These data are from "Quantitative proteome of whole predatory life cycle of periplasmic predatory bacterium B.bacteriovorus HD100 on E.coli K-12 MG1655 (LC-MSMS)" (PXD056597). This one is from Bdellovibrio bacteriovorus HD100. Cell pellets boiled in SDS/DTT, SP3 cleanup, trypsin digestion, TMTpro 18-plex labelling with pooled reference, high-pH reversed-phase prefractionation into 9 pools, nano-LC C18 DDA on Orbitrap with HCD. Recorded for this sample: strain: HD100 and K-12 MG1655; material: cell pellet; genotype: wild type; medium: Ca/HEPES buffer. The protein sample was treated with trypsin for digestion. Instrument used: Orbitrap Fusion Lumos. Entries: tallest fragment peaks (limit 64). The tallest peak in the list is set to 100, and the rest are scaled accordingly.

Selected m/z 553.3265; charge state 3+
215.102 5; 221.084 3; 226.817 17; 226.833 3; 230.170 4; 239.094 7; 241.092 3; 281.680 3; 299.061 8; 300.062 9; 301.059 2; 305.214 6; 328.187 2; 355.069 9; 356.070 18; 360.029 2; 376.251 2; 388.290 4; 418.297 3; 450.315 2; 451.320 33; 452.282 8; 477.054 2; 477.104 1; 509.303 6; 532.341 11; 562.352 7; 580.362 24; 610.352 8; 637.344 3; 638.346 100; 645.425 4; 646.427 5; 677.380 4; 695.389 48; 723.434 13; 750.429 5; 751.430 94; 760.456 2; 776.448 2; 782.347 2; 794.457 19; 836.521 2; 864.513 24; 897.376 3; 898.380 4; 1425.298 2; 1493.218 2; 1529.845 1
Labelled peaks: y1 +K(tmtpro) (451.320), y2 +E (580.362), y3 +D (695.389), y4 +V (794.457), b1 +(tmtpro)-F (452.282), b2 +G (509.303), b3 +E (638.346), b4 +I (751.430), b5 +I (864.513), y2-H2O (562.352), y2-H2O++ (281.680), y3-H2O (677.380), y4-H2O (776.448), a3 (610.352), a4 (723.434), a5 (836.521), int(VD) (215.102), int(IVD) (328.187), cleaved tag (305.214)
Peptide: (tmtpro)-FGEIIVDEK(tmtpro)
Confidence in the match: 99%
Monoisotopic mass: 1656.9584 Da; Precursor mass error: -0.4 ppm; Backbone bonds with an ion: 8 of 8